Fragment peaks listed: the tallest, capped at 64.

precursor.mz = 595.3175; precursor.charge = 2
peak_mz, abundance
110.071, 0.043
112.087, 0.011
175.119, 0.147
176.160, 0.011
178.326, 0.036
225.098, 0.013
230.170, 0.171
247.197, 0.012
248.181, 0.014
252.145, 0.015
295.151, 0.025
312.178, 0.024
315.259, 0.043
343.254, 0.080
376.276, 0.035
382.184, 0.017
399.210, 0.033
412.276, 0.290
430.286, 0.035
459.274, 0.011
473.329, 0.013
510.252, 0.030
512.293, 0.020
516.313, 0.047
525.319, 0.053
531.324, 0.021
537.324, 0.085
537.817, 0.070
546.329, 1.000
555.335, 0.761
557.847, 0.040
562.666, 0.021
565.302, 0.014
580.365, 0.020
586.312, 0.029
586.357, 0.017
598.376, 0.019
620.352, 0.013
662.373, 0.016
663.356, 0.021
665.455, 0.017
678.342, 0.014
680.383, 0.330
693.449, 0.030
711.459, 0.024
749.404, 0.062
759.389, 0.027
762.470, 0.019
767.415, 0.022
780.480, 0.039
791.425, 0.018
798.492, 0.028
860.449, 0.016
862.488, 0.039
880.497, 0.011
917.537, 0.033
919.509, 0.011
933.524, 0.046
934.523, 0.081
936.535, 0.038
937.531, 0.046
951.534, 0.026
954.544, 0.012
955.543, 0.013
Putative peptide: (tmt)-LS(ph)PALSHR
Confidence: 0.99
Alternatives: none
Molecular formula: C46[13C]4H86N14[15N]O16P | Calculated mass: 1188.6219 Da | Intensity explained: 59% | Bond coverage: 6 of 7 | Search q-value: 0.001 | Source protein: Myopalladin (Mypn, Q5DTJ9) | Order not fixed by the main ion series: P3-A4
Assigned peaks: 175.119 [y1] | 312.178 [y2] | 399.210 [y3] | 512.293 [y4] | 680.383 [y6] | 343.254 [b1] | 510.252 [b2] | 678.342 [b4] | 791.425 [b5] | 295.151 [y2-NH3] | 382.184 [y3-NH3] | 662.373 [y6-H2O] | 663.356 [y6-NH3] | 749.404 [y7-H3PO4] | 412.276 [b2-H3PO4] | 580.365 [b4-H3PO4] | 693.449 [b5-H3PO4] | 780.480 [b6-H3PO4] | 860.449 [b6-H2O] | 917.537 [b7-H3PO4] | 459.274 [b7-H3PO4(2+)] | 315.259 [a1] | 546.329 [precursor-H3PO4(2+)] | 586.312 [precursor-H2O(2+)] | 225.098 [SH internal] | 110.071 [immonium H] | 112.087 [immonium R-NH3] | 230.170 [intact tag]

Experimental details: The sample comes from Mus musculus. For digestion, trypsin was used. The instrument in this experiment was Orbitrap Fusion Lumos.